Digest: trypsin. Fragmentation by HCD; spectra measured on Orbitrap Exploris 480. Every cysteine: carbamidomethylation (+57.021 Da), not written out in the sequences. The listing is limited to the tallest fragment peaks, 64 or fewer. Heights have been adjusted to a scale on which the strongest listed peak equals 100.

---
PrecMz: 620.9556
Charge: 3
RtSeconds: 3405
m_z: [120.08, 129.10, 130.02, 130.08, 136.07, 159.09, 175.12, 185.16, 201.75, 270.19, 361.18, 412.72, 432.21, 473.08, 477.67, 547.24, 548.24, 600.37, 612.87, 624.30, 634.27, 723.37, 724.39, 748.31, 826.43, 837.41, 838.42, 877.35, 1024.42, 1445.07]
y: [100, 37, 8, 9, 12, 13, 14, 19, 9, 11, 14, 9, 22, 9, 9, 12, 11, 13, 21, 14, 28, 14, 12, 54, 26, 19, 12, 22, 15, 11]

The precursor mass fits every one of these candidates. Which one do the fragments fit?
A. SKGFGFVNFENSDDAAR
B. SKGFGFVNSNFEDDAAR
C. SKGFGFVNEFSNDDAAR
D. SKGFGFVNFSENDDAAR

A, sequence SKGFGFVNFENSDDAAR. Totals of matched b and y ions: 8 for A, 5 for B, 6 for C and 6 for D.

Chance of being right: 0.98
Annotated peaks: 120.08 imm(F), 175.12 y1+, 361.18 int. FVN, 432.21 y4+, 547.24 y5+, 624.30 b6+, 634.27 y6+, 723.37 b7+, 748.31 y7+, 837.41 b8+, 877.35 y8+, 1024.42 y9+